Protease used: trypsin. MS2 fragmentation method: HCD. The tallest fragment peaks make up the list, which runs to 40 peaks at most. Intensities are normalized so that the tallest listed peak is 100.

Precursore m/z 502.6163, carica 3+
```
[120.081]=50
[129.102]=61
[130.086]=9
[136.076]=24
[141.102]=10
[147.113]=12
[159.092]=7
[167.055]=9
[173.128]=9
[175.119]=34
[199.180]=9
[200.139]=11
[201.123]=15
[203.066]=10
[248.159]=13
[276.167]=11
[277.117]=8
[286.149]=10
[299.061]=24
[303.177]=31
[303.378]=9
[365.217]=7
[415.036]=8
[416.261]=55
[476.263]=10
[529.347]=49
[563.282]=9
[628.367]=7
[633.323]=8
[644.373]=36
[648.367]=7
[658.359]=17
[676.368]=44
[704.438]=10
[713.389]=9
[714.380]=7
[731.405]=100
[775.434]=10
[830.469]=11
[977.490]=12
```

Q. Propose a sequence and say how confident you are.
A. AKFESLVSDLIQR
Posterior probability: 98%
Lower-ranked matches: -

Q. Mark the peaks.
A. 731.405 (y6), 416.261 (y3), 120.081 (immonium F), 529.347 (y4), 676.368 (b6), 644.373 (y5), 175.119 (y1), 303.177 (y2), 658.359 (b6-H2O), 201.123 (internal SL), 977.490 (b9), 200.139 (b2), 830.469 (y7), 775.434 (b7), 286.149 (y2-NH3), 203.066 (internal SD), 563.282 (b5), 173.128 (internal SL-CO), 713.389 (y6-H2O), 277.117 (internal FE), 714.380 (y6-NH3), 648.367 (a6)

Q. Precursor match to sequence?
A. Theoretical m/z = 502.6156, thus error = +1.4 ppm.

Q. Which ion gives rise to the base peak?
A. Peak m/z 731.405 -> y6: the last 6 residues (SDLIQR), charge 1+.